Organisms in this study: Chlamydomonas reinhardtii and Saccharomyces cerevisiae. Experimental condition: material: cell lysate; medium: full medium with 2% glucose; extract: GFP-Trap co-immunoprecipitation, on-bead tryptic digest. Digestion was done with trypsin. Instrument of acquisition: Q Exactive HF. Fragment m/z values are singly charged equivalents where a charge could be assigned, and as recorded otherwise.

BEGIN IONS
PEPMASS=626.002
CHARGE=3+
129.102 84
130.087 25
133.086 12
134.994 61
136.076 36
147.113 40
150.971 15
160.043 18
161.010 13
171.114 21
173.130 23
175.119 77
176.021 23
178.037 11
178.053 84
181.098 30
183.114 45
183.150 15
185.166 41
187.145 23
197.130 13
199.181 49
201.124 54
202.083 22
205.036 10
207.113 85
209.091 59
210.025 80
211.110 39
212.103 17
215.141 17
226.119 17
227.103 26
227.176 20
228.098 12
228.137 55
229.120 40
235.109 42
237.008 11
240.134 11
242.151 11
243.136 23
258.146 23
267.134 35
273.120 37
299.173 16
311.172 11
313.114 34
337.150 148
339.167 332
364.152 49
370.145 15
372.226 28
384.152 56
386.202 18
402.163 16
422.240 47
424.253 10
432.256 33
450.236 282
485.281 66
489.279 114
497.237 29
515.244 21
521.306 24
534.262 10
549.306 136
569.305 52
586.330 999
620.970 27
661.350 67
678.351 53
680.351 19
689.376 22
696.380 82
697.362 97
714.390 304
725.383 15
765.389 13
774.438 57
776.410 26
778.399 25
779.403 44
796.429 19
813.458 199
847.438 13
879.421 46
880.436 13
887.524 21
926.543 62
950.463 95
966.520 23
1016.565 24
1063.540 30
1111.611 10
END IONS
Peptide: no confident match
Neutral mass: 1874.984 Da